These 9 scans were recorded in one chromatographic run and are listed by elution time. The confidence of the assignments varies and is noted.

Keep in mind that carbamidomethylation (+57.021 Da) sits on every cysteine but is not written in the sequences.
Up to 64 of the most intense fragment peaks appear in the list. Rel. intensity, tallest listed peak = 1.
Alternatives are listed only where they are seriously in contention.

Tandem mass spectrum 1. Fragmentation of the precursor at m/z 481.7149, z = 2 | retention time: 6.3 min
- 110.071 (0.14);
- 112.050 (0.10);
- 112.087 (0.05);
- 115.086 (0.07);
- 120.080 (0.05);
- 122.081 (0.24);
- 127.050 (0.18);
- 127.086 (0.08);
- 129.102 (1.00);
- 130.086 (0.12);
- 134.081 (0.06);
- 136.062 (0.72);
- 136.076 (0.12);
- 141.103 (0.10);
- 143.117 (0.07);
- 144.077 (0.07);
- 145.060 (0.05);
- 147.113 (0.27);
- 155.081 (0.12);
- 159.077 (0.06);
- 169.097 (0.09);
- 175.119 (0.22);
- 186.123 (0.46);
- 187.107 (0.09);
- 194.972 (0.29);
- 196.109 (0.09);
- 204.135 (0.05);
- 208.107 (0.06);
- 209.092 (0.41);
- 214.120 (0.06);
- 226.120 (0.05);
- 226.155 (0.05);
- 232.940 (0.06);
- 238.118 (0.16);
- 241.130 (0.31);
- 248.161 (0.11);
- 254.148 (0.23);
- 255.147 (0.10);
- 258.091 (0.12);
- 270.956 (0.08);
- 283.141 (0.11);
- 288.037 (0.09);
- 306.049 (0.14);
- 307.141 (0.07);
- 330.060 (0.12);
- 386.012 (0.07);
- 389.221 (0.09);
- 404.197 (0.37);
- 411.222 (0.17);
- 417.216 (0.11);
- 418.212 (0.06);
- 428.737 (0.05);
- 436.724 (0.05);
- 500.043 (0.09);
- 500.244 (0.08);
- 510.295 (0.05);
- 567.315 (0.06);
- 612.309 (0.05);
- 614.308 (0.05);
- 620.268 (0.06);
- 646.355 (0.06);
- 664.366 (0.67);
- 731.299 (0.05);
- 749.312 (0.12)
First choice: no confident match

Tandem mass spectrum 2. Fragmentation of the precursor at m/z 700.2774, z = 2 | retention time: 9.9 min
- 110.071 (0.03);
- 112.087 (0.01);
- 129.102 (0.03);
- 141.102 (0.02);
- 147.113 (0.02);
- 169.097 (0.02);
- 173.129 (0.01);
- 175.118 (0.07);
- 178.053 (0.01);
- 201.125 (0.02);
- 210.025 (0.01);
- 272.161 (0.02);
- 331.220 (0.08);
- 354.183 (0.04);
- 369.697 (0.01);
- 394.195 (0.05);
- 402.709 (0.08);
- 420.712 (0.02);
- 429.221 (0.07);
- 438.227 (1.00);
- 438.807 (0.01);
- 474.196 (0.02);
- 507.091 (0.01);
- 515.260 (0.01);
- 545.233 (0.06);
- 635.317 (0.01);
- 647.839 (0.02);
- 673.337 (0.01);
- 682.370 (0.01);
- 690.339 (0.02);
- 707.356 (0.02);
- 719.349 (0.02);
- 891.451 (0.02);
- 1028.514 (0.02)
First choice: none found

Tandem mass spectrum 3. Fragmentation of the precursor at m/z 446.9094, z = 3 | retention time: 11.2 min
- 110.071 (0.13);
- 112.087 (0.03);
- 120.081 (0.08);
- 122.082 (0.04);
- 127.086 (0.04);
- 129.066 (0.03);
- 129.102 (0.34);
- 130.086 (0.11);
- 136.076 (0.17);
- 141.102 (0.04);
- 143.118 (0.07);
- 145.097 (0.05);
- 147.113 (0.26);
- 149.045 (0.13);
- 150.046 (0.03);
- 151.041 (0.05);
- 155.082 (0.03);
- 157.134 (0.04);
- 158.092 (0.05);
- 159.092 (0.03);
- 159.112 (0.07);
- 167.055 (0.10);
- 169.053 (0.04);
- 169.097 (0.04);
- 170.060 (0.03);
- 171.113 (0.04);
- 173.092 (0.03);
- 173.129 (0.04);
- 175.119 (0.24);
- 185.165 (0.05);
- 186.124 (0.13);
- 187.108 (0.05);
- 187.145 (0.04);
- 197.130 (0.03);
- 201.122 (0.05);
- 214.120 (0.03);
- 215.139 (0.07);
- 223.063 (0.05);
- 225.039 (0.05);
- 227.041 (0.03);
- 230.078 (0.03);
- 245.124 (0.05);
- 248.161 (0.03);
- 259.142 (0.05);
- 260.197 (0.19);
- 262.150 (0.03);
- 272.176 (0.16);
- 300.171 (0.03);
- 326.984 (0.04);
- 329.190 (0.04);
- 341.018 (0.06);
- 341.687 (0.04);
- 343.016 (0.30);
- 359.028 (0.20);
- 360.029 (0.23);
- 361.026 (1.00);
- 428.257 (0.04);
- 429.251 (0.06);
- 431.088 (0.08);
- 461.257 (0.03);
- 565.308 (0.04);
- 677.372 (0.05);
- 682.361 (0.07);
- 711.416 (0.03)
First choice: unknown

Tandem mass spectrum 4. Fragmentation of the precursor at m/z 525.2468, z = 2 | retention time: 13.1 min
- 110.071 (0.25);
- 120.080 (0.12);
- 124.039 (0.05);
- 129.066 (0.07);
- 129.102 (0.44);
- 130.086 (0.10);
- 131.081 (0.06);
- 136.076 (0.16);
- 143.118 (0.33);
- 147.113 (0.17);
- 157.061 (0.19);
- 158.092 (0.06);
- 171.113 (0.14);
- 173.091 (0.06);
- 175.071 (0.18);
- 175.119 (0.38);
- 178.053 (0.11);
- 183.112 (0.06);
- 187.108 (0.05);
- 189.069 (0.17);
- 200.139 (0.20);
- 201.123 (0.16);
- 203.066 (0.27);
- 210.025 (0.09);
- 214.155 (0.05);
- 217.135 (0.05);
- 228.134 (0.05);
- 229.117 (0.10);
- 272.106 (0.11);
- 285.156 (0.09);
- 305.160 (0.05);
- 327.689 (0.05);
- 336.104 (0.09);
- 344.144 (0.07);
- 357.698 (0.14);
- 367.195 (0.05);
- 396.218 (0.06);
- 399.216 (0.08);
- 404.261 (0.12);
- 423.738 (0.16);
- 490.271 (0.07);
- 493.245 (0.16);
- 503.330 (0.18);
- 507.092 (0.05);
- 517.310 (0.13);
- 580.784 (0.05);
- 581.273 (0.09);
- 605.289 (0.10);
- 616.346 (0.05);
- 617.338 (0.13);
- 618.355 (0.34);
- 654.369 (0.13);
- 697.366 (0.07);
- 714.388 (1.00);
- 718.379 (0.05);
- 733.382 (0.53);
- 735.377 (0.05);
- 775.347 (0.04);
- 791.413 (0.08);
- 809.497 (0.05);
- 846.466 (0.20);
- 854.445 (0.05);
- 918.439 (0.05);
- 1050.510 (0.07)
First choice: no peptide assigned

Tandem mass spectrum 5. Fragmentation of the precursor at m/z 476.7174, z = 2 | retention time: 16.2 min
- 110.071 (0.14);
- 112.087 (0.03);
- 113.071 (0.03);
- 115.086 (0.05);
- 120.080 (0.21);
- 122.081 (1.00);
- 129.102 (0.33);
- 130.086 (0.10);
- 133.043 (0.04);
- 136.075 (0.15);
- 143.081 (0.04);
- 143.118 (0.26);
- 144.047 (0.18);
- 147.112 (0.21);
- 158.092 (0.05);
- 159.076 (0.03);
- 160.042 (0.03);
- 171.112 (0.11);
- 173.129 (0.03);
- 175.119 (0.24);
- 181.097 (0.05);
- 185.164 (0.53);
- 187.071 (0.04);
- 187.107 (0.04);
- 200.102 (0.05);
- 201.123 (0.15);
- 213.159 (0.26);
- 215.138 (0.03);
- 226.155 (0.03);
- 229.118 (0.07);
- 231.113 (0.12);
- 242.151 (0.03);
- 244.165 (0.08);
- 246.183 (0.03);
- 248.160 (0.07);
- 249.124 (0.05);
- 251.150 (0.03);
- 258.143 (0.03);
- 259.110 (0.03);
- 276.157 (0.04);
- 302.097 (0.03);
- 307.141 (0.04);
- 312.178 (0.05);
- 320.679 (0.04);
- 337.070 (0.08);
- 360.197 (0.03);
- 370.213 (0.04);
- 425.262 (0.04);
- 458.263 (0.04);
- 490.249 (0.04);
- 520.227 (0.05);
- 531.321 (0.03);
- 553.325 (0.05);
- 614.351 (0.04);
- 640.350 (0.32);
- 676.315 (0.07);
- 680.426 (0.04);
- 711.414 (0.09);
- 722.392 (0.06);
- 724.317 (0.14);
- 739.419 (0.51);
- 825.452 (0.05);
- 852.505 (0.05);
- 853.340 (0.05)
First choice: VEGFCAGGR
How sure: 0.60
Assigned peaks: 112.087 -> imm. R-NH3, 120.080 -> imm. F, 133.043 -> imm. C(cam), 158.092 -> y1-NH3, 175.119 -> y1, 201.123 -> a2, 229.118 -> b2, 258.143 -> a3, 360.197 -> y4, 520.227 -> y5, 724.317 -> y7

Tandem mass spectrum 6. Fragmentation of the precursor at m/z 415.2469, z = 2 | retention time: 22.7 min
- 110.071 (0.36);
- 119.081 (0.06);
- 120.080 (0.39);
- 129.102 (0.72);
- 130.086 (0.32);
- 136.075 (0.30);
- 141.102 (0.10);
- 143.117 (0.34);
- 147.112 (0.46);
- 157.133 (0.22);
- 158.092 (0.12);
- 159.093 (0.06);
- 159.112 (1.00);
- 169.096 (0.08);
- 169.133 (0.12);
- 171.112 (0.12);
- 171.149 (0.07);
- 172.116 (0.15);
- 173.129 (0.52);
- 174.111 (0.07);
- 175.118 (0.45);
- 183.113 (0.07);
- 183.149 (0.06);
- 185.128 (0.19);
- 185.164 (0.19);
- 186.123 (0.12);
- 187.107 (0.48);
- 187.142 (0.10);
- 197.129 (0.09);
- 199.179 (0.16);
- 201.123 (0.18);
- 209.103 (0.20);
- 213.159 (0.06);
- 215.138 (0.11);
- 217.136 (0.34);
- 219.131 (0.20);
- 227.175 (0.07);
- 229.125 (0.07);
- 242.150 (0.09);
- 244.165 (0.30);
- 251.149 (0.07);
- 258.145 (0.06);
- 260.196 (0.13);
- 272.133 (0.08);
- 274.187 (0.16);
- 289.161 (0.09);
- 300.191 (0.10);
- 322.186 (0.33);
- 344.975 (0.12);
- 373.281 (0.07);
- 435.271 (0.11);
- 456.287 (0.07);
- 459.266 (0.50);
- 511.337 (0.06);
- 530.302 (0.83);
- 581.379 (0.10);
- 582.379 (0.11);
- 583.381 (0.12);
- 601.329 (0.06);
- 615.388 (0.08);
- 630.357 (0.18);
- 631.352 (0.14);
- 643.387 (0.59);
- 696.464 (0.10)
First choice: SVIAGLGGR
How sure: 0.80
Assigned peaks: 158.092 -> y1-NH3, 159.112 -> a2, 169.096 -> b2-H2O, 175.118 -> y1, 187.107 -> b2, 242.150 -> int. IAG, 272.133 -> y3-NH3, 289.161 -> y3, 300.191 -> b3, 459.266 -> y5, 530.302 -> y6, 643.387 -> y7

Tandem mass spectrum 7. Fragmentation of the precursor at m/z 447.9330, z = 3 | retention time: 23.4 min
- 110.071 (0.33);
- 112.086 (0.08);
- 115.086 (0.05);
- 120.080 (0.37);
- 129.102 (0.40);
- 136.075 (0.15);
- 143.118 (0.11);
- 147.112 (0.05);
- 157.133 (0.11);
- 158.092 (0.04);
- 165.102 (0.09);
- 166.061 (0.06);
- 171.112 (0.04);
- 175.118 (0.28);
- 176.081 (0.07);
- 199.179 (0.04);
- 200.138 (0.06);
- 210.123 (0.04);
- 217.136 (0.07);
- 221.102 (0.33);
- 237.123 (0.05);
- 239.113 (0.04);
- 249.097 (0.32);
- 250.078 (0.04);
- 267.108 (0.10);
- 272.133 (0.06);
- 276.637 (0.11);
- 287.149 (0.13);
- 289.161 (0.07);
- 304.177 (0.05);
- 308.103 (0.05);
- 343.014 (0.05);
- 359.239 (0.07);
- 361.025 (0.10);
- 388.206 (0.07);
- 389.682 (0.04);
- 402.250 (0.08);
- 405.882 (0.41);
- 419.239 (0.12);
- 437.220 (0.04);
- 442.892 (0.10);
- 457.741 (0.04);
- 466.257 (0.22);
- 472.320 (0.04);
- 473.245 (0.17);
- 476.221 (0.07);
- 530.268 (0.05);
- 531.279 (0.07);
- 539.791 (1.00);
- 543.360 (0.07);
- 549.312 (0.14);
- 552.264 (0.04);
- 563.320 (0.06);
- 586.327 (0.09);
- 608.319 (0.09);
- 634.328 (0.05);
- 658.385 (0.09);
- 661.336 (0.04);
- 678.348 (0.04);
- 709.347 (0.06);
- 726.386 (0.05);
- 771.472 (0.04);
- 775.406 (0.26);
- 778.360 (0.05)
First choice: AKQDKLDALALR
How sure: 0.90
Assigned peaks: 112.086 -> imm. R-NH3, 158.092 -> y1-NH3, 175.118 -> y1, 200.138 -> b2, 359.239 -> y3, 472.320 -> y4, 543.360 -> y5, 563.320 -> y10-NH3^2, 658.385 -> y6, 771.472 -> y7

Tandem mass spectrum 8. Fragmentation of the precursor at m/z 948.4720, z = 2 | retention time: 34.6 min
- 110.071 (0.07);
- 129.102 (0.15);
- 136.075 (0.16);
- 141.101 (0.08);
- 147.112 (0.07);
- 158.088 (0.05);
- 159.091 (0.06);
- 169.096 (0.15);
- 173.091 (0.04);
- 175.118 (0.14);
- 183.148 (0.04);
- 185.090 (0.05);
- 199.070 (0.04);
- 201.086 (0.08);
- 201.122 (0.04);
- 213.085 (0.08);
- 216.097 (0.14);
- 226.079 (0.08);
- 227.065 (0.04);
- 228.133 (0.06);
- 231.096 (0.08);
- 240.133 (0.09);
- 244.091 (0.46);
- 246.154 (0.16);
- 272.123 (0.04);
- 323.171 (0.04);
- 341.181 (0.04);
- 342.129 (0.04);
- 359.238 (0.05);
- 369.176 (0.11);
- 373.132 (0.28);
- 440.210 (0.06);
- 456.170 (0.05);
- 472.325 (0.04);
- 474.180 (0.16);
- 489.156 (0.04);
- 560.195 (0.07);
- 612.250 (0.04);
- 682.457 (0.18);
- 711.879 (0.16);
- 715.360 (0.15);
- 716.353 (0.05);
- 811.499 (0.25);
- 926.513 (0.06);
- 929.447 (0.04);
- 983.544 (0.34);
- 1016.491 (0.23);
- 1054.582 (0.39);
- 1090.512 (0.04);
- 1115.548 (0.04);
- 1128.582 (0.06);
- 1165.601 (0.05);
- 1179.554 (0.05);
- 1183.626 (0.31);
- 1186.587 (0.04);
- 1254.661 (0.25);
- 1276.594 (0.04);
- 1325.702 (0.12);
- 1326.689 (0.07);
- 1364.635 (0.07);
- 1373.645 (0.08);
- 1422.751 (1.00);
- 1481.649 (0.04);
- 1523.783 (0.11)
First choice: unknown

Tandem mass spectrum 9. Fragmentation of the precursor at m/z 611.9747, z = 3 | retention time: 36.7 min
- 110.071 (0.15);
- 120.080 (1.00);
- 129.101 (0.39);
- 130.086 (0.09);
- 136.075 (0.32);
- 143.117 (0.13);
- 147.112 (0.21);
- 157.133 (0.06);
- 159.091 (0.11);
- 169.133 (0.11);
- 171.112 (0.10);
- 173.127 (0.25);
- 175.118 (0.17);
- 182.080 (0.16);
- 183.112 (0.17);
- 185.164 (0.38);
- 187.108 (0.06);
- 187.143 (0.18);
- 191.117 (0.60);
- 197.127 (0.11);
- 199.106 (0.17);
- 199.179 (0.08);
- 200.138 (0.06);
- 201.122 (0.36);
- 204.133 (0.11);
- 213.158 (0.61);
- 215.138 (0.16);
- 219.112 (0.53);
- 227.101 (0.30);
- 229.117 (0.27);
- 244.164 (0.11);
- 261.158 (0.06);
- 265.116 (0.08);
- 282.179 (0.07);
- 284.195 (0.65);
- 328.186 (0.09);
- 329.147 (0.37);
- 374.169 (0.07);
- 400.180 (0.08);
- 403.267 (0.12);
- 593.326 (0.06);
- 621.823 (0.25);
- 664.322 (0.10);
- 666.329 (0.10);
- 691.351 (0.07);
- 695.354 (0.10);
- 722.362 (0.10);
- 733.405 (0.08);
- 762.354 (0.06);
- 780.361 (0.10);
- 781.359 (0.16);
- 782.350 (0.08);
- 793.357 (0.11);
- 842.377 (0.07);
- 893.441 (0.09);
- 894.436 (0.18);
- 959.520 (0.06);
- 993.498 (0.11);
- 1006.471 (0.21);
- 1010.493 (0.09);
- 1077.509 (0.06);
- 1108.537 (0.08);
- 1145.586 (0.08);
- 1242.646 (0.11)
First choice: FAPEFPGEGELRPYPK
How sure: 0.90
Assigned peaks: 120.080 -> imm. F, 129.101 -> y1-H2O, 130.086 -> y1-NH3, 136.075 -> imm. Y, 147.112 -> y1, 191.117 -> a2, 219.112 -> b2, 244.164 -> y2, 374.169 -> int. PEF, 621.823 -> y11^2, 695.354 -> y12^2, 959.520 -> y8, 1145.586 -> y10, 1242.646 -> y11

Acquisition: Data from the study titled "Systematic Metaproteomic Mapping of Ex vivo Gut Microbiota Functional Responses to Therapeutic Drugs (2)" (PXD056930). The study tests how 312 therapeutic compounds affect the metaproteomes of six ex vivo cultured human gut microbiota, looking at functional redundancy and antimicrobial resistance proteins. This deposit holds two label-free runs from the drug-screen plates. Conditions of this sample: organism: human gut metagenome; material: feces (ex vivo cultured gut microbiota). Protease used: trypsin. Note that the data were acquired on Orbitrap Exploris 480 with HCD fragmentation.